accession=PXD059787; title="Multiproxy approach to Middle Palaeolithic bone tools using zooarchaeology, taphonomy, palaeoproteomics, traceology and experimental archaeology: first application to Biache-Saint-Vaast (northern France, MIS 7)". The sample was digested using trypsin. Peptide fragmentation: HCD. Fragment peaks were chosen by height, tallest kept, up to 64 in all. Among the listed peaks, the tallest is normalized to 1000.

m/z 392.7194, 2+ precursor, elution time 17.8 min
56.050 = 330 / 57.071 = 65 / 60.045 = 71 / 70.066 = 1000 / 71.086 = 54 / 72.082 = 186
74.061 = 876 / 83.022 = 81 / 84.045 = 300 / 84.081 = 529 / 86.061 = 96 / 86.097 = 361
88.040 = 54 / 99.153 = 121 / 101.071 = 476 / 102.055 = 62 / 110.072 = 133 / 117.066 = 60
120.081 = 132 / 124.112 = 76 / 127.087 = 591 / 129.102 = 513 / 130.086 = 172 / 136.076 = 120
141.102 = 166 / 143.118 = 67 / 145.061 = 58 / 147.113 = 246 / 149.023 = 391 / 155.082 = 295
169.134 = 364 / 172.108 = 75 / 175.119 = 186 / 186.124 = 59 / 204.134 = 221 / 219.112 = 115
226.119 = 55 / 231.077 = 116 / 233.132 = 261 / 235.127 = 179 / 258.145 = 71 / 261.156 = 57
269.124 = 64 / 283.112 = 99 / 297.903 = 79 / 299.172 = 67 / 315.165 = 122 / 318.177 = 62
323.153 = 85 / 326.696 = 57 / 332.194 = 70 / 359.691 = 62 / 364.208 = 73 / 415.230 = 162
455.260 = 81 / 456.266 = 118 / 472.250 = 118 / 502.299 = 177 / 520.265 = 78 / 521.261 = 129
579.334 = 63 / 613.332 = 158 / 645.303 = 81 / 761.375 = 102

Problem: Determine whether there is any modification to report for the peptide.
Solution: None.

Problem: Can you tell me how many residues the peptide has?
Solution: Peptide length = 8 residues.

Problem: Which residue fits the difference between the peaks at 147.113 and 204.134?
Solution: gap=57.021; residue=glycine (G); residue mass=57.021

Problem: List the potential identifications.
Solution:
  GPQGLQGK (99%)

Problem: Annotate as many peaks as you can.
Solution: 70.066 Imm-P; 127.087 a2; 84.081 Imm-K-NH3; 129.102 y1-H2O; 101.071 Imm-Q; 86.097 Imm-L/I; 84.045 Imm-Q-NH3; 155.082 b2; 147.113 y1; 204.134 y2; 502.299 y5; 130.086 y1-NH3; 613.332 y6-NH3; 315.165 y3-NH3; 364.208 y7^2+; 332.194 y3; 299.172 int QGL; 186.124 y2-H2O

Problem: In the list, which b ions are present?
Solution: b2.